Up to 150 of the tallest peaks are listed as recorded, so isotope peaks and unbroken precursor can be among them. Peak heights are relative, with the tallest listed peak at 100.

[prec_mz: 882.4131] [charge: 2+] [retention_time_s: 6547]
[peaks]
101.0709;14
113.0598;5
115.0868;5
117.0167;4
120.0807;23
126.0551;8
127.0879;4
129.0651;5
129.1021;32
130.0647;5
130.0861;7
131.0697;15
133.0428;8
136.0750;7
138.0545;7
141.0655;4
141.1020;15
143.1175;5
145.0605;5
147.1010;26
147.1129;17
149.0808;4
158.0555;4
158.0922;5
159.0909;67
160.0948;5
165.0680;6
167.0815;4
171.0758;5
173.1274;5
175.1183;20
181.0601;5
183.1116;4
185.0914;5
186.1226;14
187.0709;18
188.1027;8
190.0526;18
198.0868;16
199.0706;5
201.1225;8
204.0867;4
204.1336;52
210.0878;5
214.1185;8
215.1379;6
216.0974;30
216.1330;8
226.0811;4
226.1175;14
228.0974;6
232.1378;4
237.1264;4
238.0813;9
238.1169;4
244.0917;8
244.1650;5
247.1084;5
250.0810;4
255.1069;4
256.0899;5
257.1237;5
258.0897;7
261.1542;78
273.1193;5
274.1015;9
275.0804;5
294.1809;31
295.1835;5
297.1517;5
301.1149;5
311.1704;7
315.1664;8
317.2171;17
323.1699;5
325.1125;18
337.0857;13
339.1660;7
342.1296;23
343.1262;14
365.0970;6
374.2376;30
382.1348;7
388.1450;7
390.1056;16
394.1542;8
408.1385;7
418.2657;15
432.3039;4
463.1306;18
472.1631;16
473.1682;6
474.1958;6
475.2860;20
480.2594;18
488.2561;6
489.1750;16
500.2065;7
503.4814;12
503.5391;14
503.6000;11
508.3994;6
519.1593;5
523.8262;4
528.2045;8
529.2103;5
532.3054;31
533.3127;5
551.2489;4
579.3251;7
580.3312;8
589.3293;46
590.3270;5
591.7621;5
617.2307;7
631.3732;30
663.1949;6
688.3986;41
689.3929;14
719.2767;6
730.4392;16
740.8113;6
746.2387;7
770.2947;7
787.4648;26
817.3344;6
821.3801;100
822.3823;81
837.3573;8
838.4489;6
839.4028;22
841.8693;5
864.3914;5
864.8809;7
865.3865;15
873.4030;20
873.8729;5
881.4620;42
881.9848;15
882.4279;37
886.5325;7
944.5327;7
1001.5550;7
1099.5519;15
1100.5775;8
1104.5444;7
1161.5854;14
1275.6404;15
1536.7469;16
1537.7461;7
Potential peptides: no peptide assigned

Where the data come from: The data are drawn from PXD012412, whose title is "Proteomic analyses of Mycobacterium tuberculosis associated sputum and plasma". The study's record names Mycobacterium tuberculosis and Homo sapiens. Sample details: extract: FASP tryptic digest. Digestion: trypsin. Mass spectrometer: Q Exactive. Fragmentation method: HCD.